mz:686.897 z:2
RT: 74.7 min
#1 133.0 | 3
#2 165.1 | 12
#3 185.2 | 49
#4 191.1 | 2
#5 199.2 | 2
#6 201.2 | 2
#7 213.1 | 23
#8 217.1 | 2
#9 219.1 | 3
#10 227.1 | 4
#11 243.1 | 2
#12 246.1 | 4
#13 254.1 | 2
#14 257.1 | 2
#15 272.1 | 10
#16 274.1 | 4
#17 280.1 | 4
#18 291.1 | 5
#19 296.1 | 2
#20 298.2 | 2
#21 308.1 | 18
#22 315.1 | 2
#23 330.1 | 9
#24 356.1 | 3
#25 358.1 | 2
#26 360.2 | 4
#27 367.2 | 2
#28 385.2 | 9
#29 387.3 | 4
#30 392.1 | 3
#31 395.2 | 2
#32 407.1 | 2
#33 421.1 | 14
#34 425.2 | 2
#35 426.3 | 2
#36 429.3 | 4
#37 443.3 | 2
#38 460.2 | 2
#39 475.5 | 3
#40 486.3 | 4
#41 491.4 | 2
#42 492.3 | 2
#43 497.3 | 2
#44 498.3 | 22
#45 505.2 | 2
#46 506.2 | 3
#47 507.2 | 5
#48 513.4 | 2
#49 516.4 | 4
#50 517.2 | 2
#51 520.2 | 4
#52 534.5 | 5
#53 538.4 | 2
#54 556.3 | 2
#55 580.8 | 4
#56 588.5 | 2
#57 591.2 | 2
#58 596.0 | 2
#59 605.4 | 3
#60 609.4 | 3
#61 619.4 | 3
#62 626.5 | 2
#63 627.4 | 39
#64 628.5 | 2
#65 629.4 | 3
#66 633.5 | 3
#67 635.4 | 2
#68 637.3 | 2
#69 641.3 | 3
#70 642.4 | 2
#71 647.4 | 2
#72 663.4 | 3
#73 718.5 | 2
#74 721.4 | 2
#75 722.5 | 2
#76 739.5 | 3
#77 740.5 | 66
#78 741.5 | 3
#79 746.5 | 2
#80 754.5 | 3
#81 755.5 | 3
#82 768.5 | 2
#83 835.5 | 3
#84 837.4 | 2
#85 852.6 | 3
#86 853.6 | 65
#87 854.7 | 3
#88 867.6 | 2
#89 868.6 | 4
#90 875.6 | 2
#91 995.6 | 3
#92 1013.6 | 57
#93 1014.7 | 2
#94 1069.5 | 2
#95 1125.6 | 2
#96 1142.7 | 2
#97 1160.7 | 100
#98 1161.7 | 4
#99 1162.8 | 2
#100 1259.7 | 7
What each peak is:
- 185.2: y1 or a2
- 213.1: b2
- 254.1: y2-H2O
- 272.1: y2
- 367.2: y3-H2O
- 385.2: y3
- 498.3: y4
- 520.2: b4
- 580.8: y9^2
- 605.4: a5
- 609.4: y5-H2O
- 627.4: y5
- 628.5: y5+i
- 633.5: b5
- 722.5: y6-H2O
- 740.5: y6
- 741.5: y6+i
- 746.5: b6
- 835.5: y7-H2O
- 853.6: y7
- 854.7: y7+i
- 995.6: y8-H2O
- 1013.6: y8
- 1014.7: y8+i
- 1160.7: y9
- 1161.7: y9+i
- 1259.7: y10
Suggested sequence: LVFC(+57.02)LLELLSR(+10.01)
Confidence in the match: 0.99
Elemental formula: C57[13C]6H107N11[15N]4O16S
Theoretical neutral mass: 1371.7824 Da
Matched intensity: 69%
Source protein: Gem-associated protein 5 (GEMIN5, Q8TEQ6)
Protein positions: 1119-1129
Species: Homo sapiens
Observed mass: 1371.779 Da

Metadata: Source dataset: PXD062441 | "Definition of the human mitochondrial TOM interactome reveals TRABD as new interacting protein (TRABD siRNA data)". The sample was obtained from Homo sapiens. Conditions of this sample: strain: HEK293 Flp-In T-REx; material: whole cell lysate; medium: SILAC DMEM high glucose with 10% dialyzed FBS; time: 72 h after siRNA transfection; silac mix: TRABD siRNA versus non-targeting siRNA. Proteins were cut into peptides with trypsin. The spectra come from Orbitrap Ascend, and fragmentation was by HCD. Fragment m/z values are accurate only to about 0.5.